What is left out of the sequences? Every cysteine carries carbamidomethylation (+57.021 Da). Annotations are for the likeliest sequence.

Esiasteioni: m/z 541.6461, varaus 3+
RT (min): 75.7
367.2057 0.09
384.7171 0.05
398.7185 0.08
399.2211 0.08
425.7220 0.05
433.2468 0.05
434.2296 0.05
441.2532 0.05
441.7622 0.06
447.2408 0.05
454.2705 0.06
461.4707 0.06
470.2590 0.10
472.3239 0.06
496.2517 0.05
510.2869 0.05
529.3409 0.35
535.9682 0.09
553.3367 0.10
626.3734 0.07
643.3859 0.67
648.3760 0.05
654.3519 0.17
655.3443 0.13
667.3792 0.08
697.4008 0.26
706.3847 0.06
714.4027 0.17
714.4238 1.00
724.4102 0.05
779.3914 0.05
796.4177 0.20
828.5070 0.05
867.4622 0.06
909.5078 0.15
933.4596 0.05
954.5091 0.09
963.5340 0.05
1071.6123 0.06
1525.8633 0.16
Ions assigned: 472.32 (y4), 529.34 (y5 +G), 643.39 (y6 +N), 714.42 (y7 +A), 1525.86 (y14), 553.34 (b5), 667.38 (b6 +N), 796.42 (b7 +E), 398.72 (b7^2), 909.51 (b8 +I), 626.37 (y6-NH3), 697.40 (y7-NH3), 470.26 (y9-NH3^2), 779.39 (b7-NH3), 535.97 (parent-NH3^3), 399.22 (b7^2+i)
Assignment: PVDKLNEIANGLLAR
ID confidence: confident
Modified residues: none | Precursor neutral mass: 1621.916 Da | Cleavage: one end was not made by the enzyme | Residues the ladder does not order: V2-L5, L12-R15

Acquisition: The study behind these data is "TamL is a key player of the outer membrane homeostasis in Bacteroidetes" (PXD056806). This sample is of Flavobacterium johnsoniae origin. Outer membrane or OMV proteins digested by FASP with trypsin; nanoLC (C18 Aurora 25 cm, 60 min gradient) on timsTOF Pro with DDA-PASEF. Experimental condition: medium: CYE medium. Proteolytic enzyme: trypsin. For these measurements the instrument was timsTOF Pro.